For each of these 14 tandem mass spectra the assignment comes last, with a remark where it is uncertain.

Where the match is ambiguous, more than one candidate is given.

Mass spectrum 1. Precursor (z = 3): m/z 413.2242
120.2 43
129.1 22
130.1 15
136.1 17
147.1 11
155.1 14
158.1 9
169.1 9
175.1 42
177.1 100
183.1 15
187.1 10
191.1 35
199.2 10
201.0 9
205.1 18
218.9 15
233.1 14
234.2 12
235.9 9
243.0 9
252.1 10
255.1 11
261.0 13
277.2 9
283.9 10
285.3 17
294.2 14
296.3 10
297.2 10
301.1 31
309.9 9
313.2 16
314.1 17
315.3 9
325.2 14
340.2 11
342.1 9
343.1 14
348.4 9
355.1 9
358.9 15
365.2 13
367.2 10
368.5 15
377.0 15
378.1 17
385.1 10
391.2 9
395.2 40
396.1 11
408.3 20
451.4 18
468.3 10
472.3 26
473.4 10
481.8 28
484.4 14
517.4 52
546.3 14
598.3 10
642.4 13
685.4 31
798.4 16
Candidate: [Ammonia-loss]-QKPAGGRGAQQR via the M+1 peak (moderate, 80%) or something else (very low, 20%)
Labelled peaks: 175.1 = y1 | 301.1 = y9^3 | 368.5 = b8^2 | 391.2 = b4-NH3 | 408.3 = b4

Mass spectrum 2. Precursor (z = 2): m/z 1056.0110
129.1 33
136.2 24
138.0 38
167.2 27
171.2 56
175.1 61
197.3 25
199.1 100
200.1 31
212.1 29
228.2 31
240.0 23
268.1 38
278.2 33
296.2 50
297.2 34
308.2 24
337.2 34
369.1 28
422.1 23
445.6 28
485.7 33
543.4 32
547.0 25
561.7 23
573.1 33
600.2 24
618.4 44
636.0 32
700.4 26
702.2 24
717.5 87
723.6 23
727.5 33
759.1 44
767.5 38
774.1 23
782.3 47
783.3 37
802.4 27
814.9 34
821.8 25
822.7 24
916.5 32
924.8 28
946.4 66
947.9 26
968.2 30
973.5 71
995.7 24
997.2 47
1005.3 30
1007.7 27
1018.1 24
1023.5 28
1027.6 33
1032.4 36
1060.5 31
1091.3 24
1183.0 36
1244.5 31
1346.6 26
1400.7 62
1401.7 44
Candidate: TPPLGPM[Oxidation]PNEDIDVSNLER via the M+1 peak (very high, 99%)
Protein match: Large ribosomal subunit protein mL38 (Mrpl38, Q8K2M0)
Labelled peaks: 171.2 = a2 | 175.1 = y1 | 199.1 = b2 | 268.1 = a3 | 278.2 = b3-H2O | 296.2 = b3 | 618.4 = y5 | 700.4 = y6-NH3 | 717.5 = y6 | 1005.3 = y18^2 | 1060.5 = y9 | 1400.7 = y12 | 1401.7 = y12 M+1

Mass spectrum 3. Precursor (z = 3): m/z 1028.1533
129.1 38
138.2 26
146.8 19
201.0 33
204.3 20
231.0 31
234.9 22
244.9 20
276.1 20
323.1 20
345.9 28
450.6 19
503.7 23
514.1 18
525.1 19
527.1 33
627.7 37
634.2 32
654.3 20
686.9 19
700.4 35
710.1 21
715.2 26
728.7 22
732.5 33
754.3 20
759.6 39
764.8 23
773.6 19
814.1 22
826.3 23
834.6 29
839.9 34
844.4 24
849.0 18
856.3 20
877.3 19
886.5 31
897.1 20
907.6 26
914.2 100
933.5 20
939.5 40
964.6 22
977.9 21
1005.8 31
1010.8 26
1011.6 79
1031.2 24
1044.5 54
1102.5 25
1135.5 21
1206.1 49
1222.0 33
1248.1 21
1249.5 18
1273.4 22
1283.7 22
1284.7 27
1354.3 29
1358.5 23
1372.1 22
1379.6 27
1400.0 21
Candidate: unidentified

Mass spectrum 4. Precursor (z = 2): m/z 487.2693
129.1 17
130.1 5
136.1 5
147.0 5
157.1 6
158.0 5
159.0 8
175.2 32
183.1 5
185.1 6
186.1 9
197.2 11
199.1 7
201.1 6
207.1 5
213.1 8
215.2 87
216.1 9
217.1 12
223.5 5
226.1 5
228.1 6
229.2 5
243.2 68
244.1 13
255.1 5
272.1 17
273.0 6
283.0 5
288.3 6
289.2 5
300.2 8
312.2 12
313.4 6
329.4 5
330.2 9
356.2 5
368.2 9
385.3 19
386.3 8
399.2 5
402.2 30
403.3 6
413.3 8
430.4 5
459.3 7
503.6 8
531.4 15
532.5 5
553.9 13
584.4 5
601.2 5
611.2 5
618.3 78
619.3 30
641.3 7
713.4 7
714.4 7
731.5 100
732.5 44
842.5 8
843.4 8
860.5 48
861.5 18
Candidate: unidentified

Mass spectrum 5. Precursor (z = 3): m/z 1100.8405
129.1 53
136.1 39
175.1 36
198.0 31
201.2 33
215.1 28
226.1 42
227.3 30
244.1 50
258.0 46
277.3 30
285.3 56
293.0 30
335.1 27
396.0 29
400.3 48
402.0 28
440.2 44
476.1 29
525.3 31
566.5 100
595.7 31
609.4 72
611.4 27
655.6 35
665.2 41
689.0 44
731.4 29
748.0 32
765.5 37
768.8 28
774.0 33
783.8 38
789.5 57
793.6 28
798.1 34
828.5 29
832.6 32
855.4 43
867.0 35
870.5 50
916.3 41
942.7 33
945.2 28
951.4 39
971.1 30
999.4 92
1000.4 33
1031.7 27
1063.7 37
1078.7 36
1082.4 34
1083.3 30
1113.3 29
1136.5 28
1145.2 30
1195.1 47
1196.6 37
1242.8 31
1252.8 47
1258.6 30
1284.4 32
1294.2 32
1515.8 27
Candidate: unknown

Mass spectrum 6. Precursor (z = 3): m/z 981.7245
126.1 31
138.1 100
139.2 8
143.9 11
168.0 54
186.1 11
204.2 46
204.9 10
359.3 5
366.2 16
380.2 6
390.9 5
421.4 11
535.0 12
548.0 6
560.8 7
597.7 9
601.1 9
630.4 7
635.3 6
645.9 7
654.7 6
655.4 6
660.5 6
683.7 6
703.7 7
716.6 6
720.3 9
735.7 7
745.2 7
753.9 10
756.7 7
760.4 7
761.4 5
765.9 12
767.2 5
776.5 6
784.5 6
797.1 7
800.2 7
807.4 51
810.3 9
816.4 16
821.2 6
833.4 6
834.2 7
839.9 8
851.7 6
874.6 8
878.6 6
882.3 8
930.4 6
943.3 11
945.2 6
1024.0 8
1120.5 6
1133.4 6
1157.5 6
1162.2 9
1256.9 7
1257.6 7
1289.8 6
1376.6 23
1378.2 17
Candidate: no confident match

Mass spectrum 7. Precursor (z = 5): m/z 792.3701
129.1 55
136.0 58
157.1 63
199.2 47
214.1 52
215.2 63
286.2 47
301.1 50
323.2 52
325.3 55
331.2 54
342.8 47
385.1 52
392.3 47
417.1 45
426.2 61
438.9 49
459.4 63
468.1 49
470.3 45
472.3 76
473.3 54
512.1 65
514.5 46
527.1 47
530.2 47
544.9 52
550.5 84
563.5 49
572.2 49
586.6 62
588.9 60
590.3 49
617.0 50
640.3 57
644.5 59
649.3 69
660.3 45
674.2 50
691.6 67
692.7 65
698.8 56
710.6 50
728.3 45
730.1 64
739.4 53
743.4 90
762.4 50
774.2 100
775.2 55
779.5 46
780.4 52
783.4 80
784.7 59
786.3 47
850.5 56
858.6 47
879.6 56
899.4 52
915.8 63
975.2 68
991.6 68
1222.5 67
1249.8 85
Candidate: no reliable match

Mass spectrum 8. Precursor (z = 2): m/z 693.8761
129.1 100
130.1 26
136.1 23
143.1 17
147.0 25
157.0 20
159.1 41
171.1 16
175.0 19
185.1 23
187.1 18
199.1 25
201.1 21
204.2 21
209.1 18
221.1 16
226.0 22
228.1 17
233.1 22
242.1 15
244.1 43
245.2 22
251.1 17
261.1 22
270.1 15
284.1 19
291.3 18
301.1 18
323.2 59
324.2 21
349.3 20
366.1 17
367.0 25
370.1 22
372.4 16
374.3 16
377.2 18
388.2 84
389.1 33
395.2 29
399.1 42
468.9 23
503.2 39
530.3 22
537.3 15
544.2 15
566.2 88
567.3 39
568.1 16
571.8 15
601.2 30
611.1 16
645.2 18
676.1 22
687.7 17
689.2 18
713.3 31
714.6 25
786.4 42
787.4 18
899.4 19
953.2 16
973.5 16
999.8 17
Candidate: VKIM[Oxidation]LPWDPSGK (very high, 99%)
Protein match: Small ribosomal subunit protein uS3 (Rps3, P62908)
Labelled peaks: 129.1 = y1-H2O | 147.0 = y1 | 159.1 = immonium W | 187.1 = y2-NH3 | 204.2 = y2 | 228.1 = b2 | 291.3 = y3 | 323.2 = b3-H2O | 388.2 = y4 | 503.2 = y5 | 601.2 = b5 | 689.2 = y6 | 786.4 = y7 | 787.4 = y7 M+1 | 899.4 = y8

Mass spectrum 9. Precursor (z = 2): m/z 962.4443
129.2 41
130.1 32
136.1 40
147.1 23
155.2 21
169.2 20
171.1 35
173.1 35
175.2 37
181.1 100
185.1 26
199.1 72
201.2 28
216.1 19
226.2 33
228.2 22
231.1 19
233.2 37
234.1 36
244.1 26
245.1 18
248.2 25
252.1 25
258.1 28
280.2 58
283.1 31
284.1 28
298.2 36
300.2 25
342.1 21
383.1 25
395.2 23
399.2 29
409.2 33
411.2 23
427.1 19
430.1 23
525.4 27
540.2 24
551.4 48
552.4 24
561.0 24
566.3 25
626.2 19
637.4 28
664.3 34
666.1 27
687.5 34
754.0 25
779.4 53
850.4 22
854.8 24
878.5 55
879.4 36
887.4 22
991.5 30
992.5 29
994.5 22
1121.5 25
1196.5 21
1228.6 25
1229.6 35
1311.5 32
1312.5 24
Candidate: none found

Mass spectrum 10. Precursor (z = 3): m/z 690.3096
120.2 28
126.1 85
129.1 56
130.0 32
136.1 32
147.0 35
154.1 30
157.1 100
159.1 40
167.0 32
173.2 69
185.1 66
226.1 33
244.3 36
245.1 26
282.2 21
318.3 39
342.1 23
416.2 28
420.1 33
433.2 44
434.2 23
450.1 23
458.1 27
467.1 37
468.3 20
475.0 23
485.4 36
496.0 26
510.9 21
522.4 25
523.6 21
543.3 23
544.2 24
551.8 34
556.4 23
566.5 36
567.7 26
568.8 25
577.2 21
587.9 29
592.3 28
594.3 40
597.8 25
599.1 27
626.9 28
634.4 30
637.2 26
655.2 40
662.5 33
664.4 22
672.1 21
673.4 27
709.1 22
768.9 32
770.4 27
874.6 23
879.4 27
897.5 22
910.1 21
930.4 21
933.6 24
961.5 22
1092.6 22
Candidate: [Acetyl]-GDPGT[Phospho]PGRDSS[Phospho]IQGPKGLK (low, 45%) or EEPT[Phospho]PPGLDSSLSLGSGMSK (very low, 20%) or GDPGT[Phospho]PGRDSS[Phospho]IQGPK[Acetyl]GLK (very low, 15%) or GDPGT[Phospho]PGRDS[Phospho]SIQGPK[Acetyl]GLK (very low, 10%)
Labelled peaks for the leading candidate: 129.1 = y1-H2O | 147.0 = y1 | 159.1 = y3^2 | 556.4 = y11-H3PO4^2 | 566.5 = b11-H3PO4^2 | 599.1 = y6 | 634.4 = y12-H3PO4^2 | 672.1 = b12^2 | 879.4 = y16^2

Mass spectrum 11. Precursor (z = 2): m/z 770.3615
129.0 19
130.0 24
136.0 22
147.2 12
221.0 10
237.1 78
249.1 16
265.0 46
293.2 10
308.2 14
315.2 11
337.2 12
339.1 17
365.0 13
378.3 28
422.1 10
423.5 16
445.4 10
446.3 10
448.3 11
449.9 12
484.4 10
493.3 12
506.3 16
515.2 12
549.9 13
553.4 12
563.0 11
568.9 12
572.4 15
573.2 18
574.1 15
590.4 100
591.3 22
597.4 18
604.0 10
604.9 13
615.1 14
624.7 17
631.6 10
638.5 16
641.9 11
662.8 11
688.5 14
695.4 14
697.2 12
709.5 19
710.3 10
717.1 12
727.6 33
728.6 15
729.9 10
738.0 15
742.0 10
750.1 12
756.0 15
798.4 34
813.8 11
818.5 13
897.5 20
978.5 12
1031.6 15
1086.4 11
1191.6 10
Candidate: no reliable match

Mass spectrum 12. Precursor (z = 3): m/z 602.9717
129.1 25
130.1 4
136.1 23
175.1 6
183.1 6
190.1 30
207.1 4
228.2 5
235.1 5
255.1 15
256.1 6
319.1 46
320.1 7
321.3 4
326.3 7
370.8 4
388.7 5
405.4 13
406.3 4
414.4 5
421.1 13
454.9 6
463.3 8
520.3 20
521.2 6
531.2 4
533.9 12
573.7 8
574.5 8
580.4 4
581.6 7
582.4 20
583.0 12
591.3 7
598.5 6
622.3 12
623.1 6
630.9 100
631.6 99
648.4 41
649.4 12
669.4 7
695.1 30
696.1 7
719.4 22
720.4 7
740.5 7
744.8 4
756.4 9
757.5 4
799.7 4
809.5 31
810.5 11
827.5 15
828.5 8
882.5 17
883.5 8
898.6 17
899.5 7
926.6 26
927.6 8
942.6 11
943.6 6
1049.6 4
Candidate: [Acetyl]-M[Oxidation]EVKPPPGRPQPDSGR via the M+1 peak (very high, 98%)
Protein match: Heterogeneous nuclear ribonucleoprotein A3 (Hnrnpa3, Q8BG05)
Labelled peaks: 175.1 = y1 | 190.1 = b1 | 319.1 = y3 or b2 | 370.8 = b6^2 | 421.1 = y12^3 | 531.2 = y5 | 533.9 = y10^2 | 574.5 = b10^2 | 582.4 = y11^2 | 630.9 = y12^2 | 695.1 = y13^2 | 740.5 = b6 | 756.4 = y7 | 757.5 = y7 M+1 | 1049.6 = y10-NH3

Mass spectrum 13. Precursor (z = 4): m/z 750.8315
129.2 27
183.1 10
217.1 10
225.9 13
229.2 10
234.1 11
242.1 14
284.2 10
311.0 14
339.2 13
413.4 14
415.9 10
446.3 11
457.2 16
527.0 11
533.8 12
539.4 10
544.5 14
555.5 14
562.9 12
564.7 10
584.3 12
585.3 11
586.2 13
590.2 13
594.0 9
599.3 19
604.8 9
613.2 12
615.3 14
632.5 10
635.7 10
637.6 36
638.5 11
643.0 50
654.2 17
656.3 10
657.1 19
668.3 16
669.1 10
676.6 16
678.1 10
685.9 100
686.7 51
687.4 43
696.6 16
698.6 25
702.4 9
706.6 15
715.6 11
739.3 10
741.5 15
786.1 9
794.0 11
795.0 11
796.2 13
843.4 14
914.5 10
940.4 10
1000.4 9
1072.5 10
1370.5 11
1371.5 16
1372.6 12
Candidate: unknown

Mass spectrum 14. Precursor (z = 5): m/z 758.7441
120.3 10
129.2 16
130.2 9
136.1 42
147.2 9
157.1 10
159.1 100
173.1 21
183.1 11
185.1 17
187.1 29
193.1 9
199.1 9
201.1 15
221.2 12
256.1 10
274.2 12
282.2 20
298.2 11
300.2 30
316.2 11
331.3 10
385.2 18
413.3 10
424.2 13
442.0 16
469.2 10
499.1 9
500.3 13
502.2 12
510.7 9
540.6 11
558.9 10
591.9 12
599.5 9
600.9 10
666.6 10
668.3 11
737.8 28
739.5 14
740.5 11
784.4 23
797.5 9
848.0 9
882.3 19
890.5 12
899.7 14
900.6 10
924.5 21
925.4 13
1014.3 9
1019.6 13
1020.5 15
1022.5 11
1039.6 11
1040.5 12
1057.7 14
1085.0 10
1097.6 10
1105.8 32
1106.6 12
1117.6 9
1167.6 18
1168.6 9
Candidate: no peptide assigned

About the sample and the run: This sample is of Mus musculus origin. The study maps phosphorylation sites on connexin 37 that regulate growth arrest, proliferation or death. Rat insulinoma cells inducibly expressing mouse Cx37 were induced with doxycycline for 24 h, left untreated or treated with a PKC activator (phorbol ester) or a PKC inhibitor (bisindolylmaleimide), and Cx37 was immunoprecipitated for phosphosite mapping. Spectra were acquired on Orbitrap Fusion Lumos. MS2 resolution: low (0.5 m/z tolerance).